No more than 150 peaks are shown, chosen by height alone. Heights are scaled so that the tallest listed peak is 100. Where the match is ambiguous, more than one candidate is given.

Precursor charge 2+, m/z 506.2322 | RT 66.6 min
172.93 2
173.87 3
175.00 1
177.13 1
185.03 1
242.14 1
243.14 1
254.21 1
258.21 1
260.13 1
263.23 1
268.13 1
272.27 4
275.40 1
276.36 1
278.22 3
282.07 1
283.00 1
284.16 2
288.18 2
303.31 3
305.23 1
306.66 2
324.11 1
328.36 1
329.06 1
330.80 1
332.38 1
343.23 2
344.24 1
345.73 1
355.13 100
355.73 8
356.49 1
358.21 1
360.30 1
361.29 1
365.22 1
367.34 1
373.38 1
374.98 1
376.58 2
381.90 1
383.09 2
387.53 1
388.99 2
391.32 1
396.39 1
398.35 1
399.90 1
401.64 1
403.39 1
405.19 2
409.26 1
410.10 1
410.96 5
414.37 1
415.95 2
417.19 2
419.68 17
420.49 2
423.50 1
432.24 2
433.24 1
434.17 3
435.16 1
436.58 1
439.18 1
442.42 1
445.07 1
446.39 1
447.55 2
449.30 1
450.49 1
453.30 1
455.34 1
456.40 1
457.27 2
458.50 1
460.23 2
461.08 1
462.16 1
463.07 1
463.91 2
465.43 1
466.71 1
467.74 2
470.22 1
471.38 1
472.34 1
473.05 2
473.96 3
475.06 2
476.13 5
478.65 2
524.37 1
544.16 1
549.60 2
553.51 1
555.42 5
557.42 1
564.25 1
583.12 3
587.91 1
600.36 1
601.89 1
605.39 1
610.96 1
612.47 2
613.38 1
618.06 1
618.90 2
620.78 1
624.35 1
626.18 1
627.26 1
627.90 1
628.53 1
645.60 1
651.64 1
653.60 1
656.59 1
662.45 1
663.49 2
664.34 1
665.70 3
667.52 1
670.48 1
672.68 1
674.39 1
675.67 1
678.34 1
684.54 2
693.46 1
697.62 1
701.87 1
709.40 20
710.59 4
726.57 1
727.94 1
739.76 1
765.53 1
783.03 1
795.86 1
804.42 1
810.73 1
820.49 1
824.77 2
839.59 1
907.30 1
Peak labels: y2 at 272.27, y3 at 343.23, y5 at 555.42, y5(2+) at 278.22, y6 at 612.47, y6(2+) at 306.66, y7 at 709.40, y7(2+) at 355.13, y8(2+) at 419.68, b2 at 303.31, y6 iso1 at 613.38, y7 iso1 at 710.59
Suggested sequence: [+42.0106]-MEPGPDAPR
Confidence in the match: very likely
Chemical formula: C42H66N12O15S
Monoisotopic mass: 1010.4491 Da
Mass error: +0.7 ppm
Share of listed intensity explained: 46%
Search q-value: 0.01
Residues whose order the peaks leave open: P5-D6, P8-R9

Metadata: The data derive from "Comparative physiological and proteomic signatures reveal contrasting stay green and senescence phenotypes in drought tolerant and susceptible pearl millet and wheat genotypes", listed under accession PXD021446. Species in the dataset: Triticum aestivum and [Pennisetum] glaucum subsp. monodii. Enzyme used for proteolysis: trypsin. Acquired on LTQ Orbitrap Elite with CID. The fragment scans are low resolution (about ±0.5 m/z).